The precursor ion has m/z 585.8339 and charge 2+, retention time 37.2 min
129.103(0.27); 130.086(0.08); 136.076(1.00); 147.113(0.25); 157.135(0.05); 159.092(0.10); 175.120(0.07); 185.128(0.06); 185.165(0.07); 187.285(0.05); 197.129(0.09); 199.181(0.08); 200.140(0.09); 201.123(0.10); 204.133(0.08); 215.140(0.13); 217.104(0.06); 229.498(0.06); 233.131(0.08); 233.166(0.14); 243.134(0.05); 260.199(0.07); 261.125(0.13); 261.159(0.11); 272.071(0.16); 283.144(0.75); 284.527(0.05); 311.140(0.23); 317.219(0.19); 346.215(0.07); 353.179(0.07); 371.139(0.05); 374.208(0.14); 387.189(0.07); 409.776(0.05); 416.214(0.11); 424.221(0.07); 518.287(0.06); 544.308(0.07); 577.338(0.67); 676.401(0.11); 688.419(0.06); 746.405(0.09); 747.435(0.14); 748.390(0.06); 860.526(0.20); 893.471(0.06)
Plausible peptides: {"YFLAVPYIGK": "secure"}
Modified residues: none | Formula: C60H87N11O13 | Monoisotopic mass: 1169.6485 Da | Precursor mass error: +4.1 ppm | Explained intensity: 70% | Backbone bonds with an ion: 7 of 9 | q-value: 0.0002
What each peak is:
129.103(0.27) [y1-H2O]; 130.086(0.08) [y1-NH3]; 136.076(1.00) [imm. Y]; 147.113(0.25) [y1]; 157.135(0.05) [LA-CO internal]; 159.092(0.10) [?]; 175.120(0.07) [?]; 185.128(0.06) [LA internal]; 185.165(0.07) [?]; 187.285(0.05) [?]; 197.129(0.09) [VP internal]; 199.181(0.08) [?]; 200.140(0.09) [?]; 201.123(0.10) [?]; 204.133(0.08) [y2]; 215.140(0.13) [?]; 217.104(0.06) [?]; 229.498(0.06) [?]; 233.131(0.08) [?]; 233.166(0.14) [FL-CO internal]; 243.134(0.05) [?]; 260.199(0.07) [?]; 261.125(0.13) [PY internal]; 261.159(0.11) [FL internal]; 272.071(0.16) [?]; 283.144(0.75) [a2]; 284.527(0.05) [?]; 311.140(0.23) [b2]; 317.219(0.19) [y3]; 346.215(0.07) [?]; 353.179(0.07) [?]; 371.139(0.05) [?]; 374.208(0.14) [PYI internal]; 387.189(0.07) [?]; 409.776(0.05) [?]; 416.214(0.11) [?]; 424.221(0.07) [b3]; 518.287(0.06) [?]; 544.308(0.07) [?]; 577.338(0.67) [y5]; 676.401(0.11) [y6]; 688.419(0.06) [?]; 746.405(0.09) [?]; 747.435(0.14) [y7]; 748.390(0.06) [?]; 860.526(0.20) [y8]; 893.471(0.06) [?]

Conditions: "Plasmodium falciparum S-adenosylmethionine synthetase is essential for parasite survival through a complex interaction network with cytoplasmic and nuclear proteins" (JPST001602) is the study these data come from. The protein sample was treated with trypsin for digestion. Fragmentation used: HCD.